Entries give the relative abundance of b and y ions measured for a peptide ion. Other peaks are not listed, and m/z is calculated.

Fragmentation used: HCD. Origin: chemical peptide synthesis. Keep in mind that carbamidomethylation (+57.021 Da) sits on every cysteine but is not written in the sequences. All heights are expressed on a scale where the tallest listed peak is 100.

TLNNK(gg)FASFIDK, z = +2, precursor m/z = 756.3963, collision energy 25
(147.113, 30) <y1>
(215.139, 17) <b2>
(262.140, 28) <y2>
(329.182, 5) <b3>
(375.224, 16) <y3>
(522.292, 14) <y4>
(592.309, 13) <y9++>
(609.324, 30) <y5>
(649.330, 100) <y10++>
(680.361, 35) <y6>
(685.363, 19) <b5>
(705.872, 15) <y11++>
(827.430, 52) <y7>
(832.431, 9) <b6>
(903.468, 13) <b7>
(1069.568, 30) <y8>
(1137.569, 18) <b9>
(1183.611, 24) <y9>
(1250.653, 13) <b10>
(1297.654, 28) <y10>
(1365.680, 12) <b11>

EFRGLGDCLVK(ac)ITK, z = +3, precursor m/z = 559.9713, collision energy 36
(147.113, 17) <y1>
(248.160, 42) <y2>
(266.179, 1) <y4++>
(315.713, 6) <y5++>
(361.245, 32) <y3>
(372.255, 1) <y6++>
(433.219, 6) <b3>
(452.270, 1) <y7++>
(468.206, 2) <b8++>
(490.241, 3) <b4>
(531.350, 78) <y4>
(603.325, 7) <b5>
(630.419, 100) <y5>
(660.346, 12) <b6>
(701.398, 2) <y12++>
(743.503, 33) <y6>
(775.373, 88) <b7>
(903.533, 6) <y7>
(935.404, 35) <b8>
(1048.488, 10) <b9>
(1147.556, 4) <b10>

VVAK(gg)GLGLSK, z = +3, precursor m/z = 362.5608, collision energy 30
(147.113, 18) <y1>
(199.144, 28) <b2>
(234.145, 48) <y2>
(270.181, 2) <b3>
(347.229, 7) <y3>
(404.250, 41) <y4>
(408.751, 10) <y7++>
(444.269, 13) <y8++>
(493.803, 2) <y9++>
(517.334, 10) <y5>
(574.356, 100) <y6>
(816.494, 9) <y7>
(887.531, 6) <y8>

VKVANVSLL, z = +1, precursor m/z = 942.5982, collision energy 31
(228.171, 33) <b2>
(327.239, 27) <b3>
(332.218, 7) <y3>
(398.276, 26) <b4>
(512.319, 68) <b5>
(611.388, 100) <b6>
(616.366, 6) <y6>
(698.420, 50) <b7>
(811.504, 74) <b8>

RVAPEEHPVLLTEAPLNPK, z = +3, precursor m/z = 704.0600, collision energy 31
(147.113, 17) <y1>
(244.166, 81) <y2>
(327.214, 6) <b3>
(358.208, 20) <y3>
(410.209, 100) <b7++>
(435.240, 1) <y8++>
(458.735, 32) <b8++>
(471.293, 2) <y4>
(508.270, 99) <b9++>
(553.309, 20) <b5>
(564.812, 81) <b10++>
(568.345, 41) <y5>
(621.354, 30) <b11++>
(639.382, 24) <y6>
(646.385, 10) <y12++>
(671.878, 8) <b12++>
(682.352, 63) <b6>
(714.914, 3) <y13++>
(736.399, 21) <b13++>
(768.425, 15) <y7>
(771.917, 29) <b14++>
(819.411, 80) <b7>
(869.473, 34) <y8>
(876.986, 3) <b16++>
(934.007, 3) <b17++>
(982.557, 22) <y9>
(1015.532, 4) <b9>
(1095.641, 26) <y10>
(1128.616, 2) <b10>
(1194.709, 6) <y11>
(1241.700, 2) <b11>
(1291.762, 8) <y12>
(1471.790, 1) <b13>
(1542.828, 3) <b14>

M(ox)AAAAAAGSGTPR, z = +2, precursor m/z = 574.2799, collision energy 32
(175.119, 2) <y1>
(219.080, 100) <b2>
(272.172, 10) <y2>
(290.117, 64) <b3>
(361.154, 28) <b4>
(373.219, 1) <y3>
(430.241, 5) <y4>
(432.191, 14) <b5>
(503.228, 8) <b6>
(517.273, 8) <y5>
(574.294, 55) <y6>
(645.331, 56) <y7>
(716.369, 78) <y8>
(787.406, 87) <y9>
(858.443, 99) <y10>
(929.480, 63) <y11>
(1000.517, 12) <y12>

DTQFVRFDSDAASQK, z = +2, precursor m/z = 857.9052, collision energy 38
(147.113, 41) <y1>
(217.082, 13) <b2>
(275.171, 13) <y2>
(345.140, 27) <b3>
(362.203, 33) <y3>
(433.241, 11) <y4>
(492.209, 26) <b4>
(504.278, 13) <y5>
(548.757, 2) <b9++>
(591.277, 7) <b5>
(606.270, 4) <b10++>
(641.789, 2) <b11++>
(706.337, 5) <y7>
(747.378, 15) <b6>
(800.392, 3) <y14++>
(821.364, 2) <y8>
(894.447, 10) <b7>
(968.432, 2) <y9>
(1009.474, 38) <b8>
(1096.506, 19) <b9>
(1124.533, 2) <y10>
(1211.533, 100) <b10>
(1223.601, 2) <y11>
(1282.570, 22) <b11>
(1353.607, 17) <b12>
(1370.670, 3) <y12>
(1440.639, 9) <b13>
(1568.698, 2) <b14>

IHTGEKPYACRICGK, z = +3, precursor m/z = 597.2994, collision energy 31
(147.113, 5) <y1>
(204.134, 6) <y2>
(251.150, 69) <b2>
(352.198, 7) <b3>
(364.165, 7) <y3>
(477.249, 2) <y4>
(514.244, 2) <y8++>
(538.262, 3) <b5>
(562.771, 16) <y9++>
(579.274, 3) <b10++>
(626.818, 12) <y10++>
(657.325, 1) <b11++>
(691.339, 2) <y11++>
(719.850, 25) <y12++>
(770.374, 100) <y13++>
(793.381, 5) <y6>
(793.882, 1) <b13++>
(822.393, 2) <b14++>
(838.903, 6) <y14++>
(864.418, 6) <y7>
(1027.481, 4) <y8>
(1124.534, 29) <y9>